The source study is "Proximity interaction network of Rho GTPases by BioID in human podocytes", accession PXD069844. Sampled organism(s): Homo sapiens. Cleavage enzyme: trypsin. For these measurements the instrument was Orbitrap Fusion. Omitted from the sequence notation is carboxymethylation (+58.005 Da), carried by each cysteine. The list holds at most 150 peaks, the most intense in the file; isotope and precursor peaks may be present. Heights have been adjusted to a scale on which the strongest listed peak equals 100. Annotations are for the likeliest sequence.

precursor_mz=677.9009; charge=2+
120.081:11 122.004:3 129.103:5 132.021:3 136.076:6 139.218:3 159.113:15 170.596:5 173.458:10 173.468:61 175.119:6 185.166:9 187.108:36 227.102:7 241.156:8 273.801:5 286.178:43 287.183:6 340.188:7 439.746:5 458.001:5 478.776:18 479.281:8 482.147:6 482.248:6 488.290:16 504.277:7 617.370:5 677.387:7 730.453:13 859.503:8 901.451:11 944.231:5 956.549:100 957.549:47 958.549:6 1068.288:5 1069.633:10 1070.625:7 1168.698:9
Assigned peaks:
y1 +R 175.119
y4 +ELS 504.277
y5 +I 617.370
y6 +L 730.453
y7 +E 859.503
y8 +P 956.549
y8(2+) 478.776
y9 +L 1069.633
y10 +V 1168.698
b2 +SV 187.108
b3 +V 286.178
a2 159.113
int(PE) 227.102
int(LPE) 340.188
b3 M+1 287.183
y8(2+) M+1 479.281
y8 M+1 957.549
y8 M+2 958.549
Hits:
* SVVLPELIELSR (confident)
Modifications: none; Molecular formula: C61H107N15O19; Calculated mass: 1353.7868 Da; Bond coverage: 8 of 11; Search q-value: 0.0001; Protein: Serine/threonine-protein phosphatase 4 regulatory subunit 4 (PPP4R4, Q6NUP7); Protein positions: 250-261; Measured neutral mass: 1353.787 Da